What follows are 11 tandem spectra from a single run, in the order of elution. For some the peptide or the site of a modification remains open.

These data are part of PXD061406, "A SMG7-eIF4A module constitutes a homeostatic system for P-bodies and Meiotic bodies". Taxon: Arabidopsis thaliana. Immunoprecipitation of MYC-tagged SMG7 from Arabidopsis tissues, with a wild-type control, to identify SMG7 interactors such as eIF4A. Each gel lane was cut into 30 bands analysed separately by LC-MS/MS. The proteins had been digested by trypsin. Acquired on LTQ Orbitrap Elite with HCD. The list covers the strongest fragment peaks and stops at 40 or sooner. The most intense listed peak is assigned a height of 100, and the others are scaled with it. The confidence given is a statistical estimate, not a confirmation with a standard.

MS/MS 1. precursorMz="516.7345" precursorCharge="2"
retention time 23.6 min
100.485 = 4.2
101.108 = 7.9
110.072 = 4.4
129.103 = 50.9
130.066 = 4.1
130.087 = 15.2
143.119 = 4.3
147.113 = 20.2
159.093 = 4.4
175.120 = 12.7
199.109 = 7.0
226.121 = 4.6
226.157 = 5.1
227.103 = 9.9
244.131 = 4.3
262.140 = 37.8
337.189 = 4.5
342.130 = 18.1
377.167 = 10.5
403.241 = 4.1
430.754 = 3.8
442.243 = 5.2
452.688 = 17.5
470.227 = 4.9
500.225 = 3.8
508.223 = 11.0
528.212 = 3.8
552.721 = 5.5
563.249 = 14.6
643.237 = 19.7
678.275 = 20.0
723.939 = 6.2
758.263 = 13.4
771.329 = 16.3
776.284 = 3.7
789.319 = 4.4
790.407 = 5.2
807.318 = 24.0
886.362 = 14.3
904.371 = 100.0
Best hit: KPEDWDDK, probability 0.99
Matched peaks: 904.37 = y7 | 129.10 = y1-H2O | 262.14 = y2 | 807.32 = y6 | 147.11 = y1 | 678.28 = y5 | 643.24 = int. PEDWD | 342.13 = int. PED | 452.69 = y7 2+ | 771.33 = b6 | 130.09 = y1-NH3 | 563.25 = y4 | 886.36 = b7 | 758.26 = int. PEDWDD | 508.22 = p-NH3 2+ | 377.17 = y3 | 227.10 = b4-NH3 2+ | 101.11 = a1 | 226.16 = b2 | 470.23 = b4 | 337.19 = b3-H2O | 159.09 = immonium W | 244.13 = y2-H2O | 528.21 = int. PEDW

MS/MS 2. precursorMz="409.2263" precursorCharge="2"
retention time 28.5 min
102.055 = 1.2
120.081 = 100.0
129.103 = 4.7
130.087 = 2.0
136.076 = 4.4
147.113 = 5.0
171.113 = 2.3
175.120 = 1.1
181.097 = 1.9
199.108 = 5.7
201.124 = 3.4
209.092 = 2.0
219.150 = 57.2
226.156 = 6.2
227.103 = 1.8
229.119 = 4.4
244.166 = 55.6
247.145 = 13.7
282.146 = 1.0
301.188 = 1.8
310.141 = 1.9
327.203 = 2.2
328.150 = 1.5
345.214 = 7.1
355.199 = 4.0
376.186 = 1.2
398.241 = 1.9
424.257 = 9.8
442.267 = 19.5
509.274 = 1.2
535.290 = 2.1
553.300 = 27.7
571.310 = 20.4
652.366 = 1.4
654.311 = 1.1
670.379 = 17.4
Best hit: FVEPTPK, probability 0.99
Matched peaks: 120.08 = immonium F | 219.15 = a2 | 244.17 = y2 | 553.30 = y5-H2O | 571.31 = y5 | 442.27 = y4 | 670.38 = y6 | 247.15 = b2 | 424.26 = y4-H2O | 345.21 = y3 | 226.16 = y2-H2O | 199.11 = int. PT | 147.11 = y1 | 129.10 = y1-H2O | 229.12 = int. VE | 201.12 = int. VE-CO | 171.11 = int. PT-CO | 327.20 = y3-H2O | 209.09 = int. EP-H2O | 130.09 = y1-NH3 | 310.14 = int. EPT-H2O | 181.10 = int. PT-H2O | 227.10 = int. EP | 328.15 = int. EPT | 652.37 = y6-H2O | 102.06 = immonium E | 376.19 = b3

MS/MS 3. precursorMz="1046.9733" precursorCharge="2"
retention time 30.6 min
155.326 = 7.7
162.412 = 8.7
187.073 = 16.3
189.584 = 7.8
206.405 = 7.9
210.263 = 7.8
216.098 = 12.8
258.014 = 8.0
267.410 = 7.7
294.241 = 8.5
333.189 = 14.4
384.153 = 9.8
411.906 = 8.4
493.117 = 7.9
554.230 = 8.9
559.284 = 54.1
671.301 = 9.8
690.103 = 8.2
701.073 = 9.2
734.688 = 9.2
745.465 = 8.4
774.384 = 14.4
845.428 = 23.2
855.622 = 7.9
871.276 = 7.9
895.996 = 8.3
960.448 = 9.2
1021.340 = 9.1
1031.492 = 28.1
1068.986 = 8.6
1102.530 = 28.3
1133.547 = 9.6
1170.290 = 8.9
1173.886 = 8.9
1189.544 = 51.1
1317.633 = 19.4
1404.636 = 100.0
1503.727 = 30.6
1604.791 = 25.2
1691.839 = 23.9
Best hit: DASQSTVSQSAADASQPEASR, probability 0.99
Matched peaks: 1404.64 = y14 | 559.28 = y5 | 1189.54 = y12 | 1503.73 = y15 | 1102.53 = y11 | 1031.49 = y10 | 1604.79 = y16 | 845.43 = y8 | 1317.63 = y13 | 187.07 = b2 | 333.19 = y3 | 774.38 = y7 | 216.10 = int. SQ | 671.30 = b7-H2O | 384.15 = b4-H2O | 960.45 = y9

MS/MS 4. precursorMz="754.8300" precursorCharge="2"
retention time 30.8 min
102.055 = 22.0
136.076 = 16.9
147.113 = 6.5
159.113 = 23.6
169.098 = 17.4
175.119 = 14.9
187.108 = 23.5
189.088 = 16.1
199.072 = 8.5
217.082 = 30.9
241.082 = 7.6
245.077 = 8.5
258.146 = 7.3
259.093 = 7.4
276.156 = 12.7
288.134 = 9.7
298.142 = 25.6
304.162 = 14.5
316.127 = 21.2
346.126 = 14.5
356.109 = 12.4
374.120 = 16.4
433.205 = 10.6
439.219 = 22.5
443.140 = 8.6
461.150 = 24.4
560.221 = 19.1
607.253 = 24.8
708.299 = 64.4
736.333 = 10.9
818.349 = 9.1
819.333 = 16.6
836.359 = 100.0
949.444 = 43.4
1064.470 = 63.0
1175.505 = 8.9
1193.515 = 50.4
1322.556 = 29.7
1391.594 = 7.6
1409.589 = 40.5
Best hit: VSEEDIQTC[+71.0371]EER, probability 0.99
Matched peaks: 836.36 = y6 | 708.30 = y5 | 1064.47 = y8 | 1193.52 = y9 | 949.44 = y7 | 1409.59 = y11 | 217.08 = int. SE | 1322.56 = y10 | 298.14 = b3-H2O | 607.25 = y4 | 461.15 = int. SEED | 159.11 = a2 | 187.11 = b2 | 102.06 = immonium E | 560.22 = b5 | 169.10 = b2-H2O | 819.33 = y6-NH3 | 374.12 = int. EED | 189.09 = int. SE-CO | 175.12 = y1 | 346.13 = int. SEE | 304.16 = y2 | 356.11 = int. EED-H2O | 433.21 = y3 | 818.35 = y6-H2O | 1175.51 = y9-H2O | 245.08 = int. ED | 199.07 = int. SE-H2O | 241.08 = int. EE-H2O | 259.09 = int. EE

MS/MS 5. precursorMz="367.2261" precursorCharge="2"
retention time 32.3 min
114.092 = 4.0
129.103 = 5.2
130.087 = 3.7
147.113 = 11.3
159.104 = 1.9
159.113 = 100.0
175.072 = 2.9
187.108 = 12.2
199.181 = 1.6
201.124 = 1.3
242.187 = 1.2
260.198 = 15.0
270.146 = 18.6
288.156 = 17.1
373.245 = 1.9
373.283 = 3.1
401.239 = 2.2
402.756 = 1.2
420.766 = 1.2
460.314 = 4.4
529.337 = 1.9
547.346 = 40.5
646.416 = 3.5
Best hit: SVSSLLK, probability 0.75; alternatively SVSSLIK, probability 0.20
Mass alone cannot separate the I and L versions.
Matched peaks for the leading candidate: 159.11 = a2 | 547.35 = y5 | 270.15 = int. SSL-H2O | 288.16 = int. SSL | 260.20 = y2 | 187.11 = b2 | 147.11 = y1 | 129.10 = y1-H2O | 460.31 = y4 | 130.09 = y1-NH3 | 646.42 = y6 | 373.28 = y3 | 175.07 = int. SS | 401.24 = int. SSLL | 529.34 = y5-H2O | 201.12 = int. SL | 242.19 = y2-H2O

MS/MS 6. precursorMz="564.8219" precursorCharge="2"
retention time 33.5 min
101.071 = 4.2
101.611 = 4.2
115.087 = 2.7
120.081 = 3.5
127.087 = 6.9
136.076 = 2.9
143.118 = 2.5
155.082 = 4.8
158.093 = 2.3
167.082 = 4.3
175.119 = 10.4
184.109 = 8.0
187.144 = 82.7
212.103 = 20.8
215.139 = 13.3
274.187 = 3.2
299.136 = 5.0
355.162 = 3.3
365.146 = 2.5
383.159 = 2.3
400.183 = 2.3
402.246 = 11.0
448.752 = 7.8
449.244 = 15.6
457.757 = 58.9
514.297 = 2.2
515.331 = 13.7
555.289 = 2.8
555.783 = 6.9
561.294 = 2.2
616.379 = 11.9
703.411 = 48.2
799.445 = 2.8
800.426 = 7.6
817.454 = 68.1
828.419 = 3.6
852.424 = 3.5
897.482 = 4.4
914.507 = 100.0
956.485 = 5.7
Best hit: TLPNSTIQVR, probability 0.99
Matched peaks: 914.51 = y8 | 187.14 = a2 | 817.45 = y7 | 457.76 = y8 2+ | 703.41 = y6 | 212.10 = int. PN | 449.24 = y8-NH3 2+ | 515.33 = y4 | 215.14 = b2 | 616.38 = y5 | 402.25 = y3 | 175.12 = y1 | 184.11 = int. PN-CO | 448.75 = y8-H2O 2+ | 800.43 = y7-NH3 | 299.14 = int. PNS | 897.48 = y8-NH3 | 101.07 = immonium Q | 274.19 = y2 | 799.45 = y7-H2O | 400.18 = int. PNST | 158.09 = y1-NH3 | 514.30 = y9 2+

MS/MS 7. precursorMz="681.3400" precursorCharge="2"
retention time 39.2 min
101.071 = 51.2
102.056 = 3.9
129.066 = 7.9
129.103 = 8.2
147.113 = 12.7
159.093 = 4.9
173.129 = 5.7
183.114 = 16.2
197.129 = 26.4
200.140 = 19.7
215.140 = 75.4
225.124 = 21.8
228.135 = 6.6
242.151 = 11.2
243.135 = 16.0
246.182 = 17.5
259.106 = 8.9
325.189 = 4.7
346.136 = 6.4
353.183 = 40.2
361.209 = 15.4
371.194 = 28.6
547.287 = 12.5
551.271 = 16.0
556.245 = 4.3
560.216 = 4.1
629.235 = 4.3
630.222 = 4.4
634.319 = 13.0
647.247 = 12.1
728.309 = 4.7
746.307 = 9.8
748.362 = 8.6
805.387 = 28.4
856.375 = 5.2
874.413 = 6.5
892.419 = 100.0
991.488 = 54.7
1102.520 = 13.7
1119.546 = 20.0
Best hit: EIQVSGNSWDVK, probability 0.99
Matched peaks: 892.42 = y8 | 215.14 = a2 | 991.49 = y9 | 101.07 = immonium Q | 353.18 = b3-H2O | 371.19 = b3 | 805.39 = y7 | 225.12 = b2-H2O | 1119.55 = y10 | 200.14 = int. QV-CO | 246.18 = y2 | 551.27 = y10-H2O 2+ | 243.14 = b2 | 361.21 = y3 | 1102.52 = y10-NH3 | 634.32 = y5 | 147.11 = y1 | 547.29 = y4 | 242.15 = int. IQ | 259.11 = int. SGN | 748.36 = y6 | 129.10 = y1-H2O | 228.14 = int. QV | 874.41 = y8-H2O | 346.14 = int. SGNS | 159.09 = immonium W | 102.06 = a1

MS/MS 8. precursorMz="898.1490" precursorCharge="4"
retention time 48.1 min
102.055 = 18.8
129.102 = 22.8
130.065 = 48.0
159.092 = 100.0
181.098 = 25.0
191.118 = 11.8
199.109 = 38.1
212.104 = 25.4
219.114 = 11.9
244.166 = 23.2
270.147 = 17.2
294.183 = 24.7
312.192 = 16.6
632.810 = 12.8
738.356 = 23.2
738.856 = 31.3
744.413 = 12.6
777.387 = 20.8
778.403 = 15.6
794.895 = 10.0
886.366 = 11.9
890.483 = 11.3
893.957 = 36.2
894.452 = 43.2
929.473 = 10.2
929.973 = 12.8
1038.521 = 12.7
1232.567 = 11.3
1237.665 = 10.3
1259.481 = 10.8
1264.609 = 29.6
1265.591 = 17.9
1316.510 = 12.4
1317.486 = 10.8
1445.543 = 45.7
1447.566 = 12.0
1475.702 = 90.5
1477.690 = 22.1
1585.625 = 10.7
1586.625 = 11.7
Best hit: KPEDWDDEEDGEWTAPTIPNPEYMGEWKPK, probability 0.90
Matched peaks: 159.09 = immonium W | 1475.70 = y12 | 1445.54 = b12 | 894.45 = y15 2+ M+1 | 199.11 = int. PT | 893.96 = y15 2+ | 738.86 = y12 2+ M+1 | 1264.61 = y10 | 212.10 = int. PN | 181.10 = int. PT-H2O | 294.18 = int. PTI-H2O | 244.17 = y2 | 738.36 = y12 2+ | 129.10 = y1-H2O | 102.06 = immonium E | 270.15 = int. TAP | 312.19 = int. PTI | 929.97 = y16 2+ M+1 | 632.81 = y10 2+ | 1038.52 = y8 | 744.41 = y6 | 1316.51 = b11 | 886.37 = b7 | 1259.48 = b10 | 929.47 = y16 2+ | 794.90 = y13 2+

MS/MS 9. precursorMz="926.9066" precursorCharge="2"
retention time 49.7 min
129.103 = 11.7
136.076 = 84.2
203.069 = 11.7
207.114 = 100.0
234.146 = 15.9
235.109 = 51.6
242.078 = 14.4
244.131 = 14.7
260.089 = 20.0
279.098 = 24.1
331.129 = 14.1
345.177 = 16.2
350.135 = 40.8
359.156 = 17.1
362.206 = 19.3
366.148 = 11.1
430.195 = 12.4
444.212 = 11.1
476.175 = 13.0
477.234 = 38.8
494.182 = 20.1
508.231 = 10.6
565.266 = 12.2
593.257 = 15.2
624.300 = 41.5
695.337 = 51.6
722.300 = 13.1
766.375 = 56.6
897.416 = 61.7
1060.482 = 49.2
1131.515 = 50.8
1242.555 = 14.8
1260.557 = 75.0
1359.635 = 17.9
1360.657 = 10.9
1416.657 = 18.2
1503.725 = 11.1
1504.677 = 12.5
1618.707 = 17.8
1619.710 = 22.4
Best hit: AYDSGVEAYMAAFDQSK, probability 0.99
Matched peaks: 207.11 = a2 | 136.08 = immonium Y | 1260.56 = y11 | 897.42 = y8 | 766.38 = y7 | 235.11 = b2 | 695.34 = y6 | 1131.52 = y10 | 1060.48 = y9 | 624.30 = y5 | 350.14 = b3 | 477.23 = y4 | 279.10 = int. YD | 1619.71 = y15 M+1 | 260.09 = int. DSG | 362.21 = y3 | 1416.66 = y13 | 1359.64 = y12 | 1618.71 = y15 | 359.16 = int. DSGV | 345.18 = y3-NH3 | 234.15 = y2 | 593.26 = b6 | 1242.56 = y11-H2O | 244.13 = int. SGV | 242.08 = int. DSG-H2O | 722.30 = b7 | 476.18 = b5-H2O | 565.27 = a6 | 203.07 = int. DS | 129.10 = y1-H2O | 366.15 = int. AYM

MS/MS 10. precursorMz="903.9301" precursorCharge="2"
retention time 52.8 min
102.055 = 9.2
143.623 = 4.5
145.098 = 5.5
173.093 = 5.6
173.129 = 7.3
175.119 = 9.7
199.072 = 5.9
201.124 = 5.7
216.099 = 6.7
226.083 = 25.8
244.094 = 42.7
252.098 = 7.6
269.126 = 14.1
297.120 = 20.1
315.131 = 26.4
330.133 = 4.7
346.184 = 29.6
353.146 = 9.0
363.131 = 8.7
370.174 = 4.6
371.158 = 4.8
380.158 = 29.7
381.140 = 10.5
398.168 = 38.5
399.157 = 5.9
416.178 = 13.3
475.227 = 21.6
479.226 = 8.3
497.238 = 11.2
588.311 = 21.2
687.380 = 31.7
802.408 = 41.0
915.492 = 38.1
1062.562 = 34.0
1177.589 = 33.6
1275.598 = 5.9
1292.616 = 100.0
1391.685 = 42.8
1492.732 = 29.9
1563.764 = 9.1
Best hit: ENATVDDFIDVIEGNR, probability 0.99
Taxon: Arabidopsis thaliana
Matched peaks: 1292.62 = y11 | 1391.69 = y12 | 244.09 = b2 | 802.41 = y7 | 398.17 = b4-H2O | 915.49 = y8 | 1062.56 = y9 | 1177.59 = y10 | 687.38 = y6 | 1492.73 = y13 | 346.18 = y3 | 315.13 = b3 | 226.08 = b2-H2O | 475.23 = y4 | 588.31 = y5 | 297.12 = b3-H2O | 416.18 = b4 | 497.24 = b5-H2O | 175.12 = y1 | 102.06 = a1 | 1563.76 = y14 | 173.13 = int. TV-CO | 216.10 = a2 | 399.16 = b4-NH3 | 1275.60 = y11-NH3 | 201.12 = int. TV | 173.09 = int. AT | 145.10 = int. AT-CO | 330.13 = int. VDD

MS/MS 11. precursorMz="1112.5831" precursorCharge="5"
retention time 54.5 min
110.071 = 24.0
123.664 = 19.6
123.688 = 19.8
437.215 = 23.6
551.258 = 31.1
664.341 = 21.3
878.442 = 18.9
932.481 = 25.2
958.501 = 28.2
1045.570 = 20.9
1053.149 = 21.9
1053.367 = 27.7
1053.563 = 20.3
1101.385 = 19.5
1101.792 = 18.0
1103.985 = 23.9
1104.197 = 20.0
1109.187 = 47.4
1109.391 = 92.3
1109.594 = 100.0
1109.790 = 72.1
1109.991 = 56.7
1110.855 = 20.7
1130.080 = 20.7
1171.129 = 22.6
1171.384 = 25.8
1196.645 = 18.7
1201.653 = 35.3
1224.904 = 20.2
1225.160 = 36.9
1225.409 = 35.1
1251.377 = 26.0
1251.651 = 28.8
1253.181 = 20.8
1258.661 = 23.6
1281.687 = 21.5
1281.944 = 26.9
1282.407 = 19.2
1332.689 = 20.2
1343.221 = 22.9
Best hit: no reliable match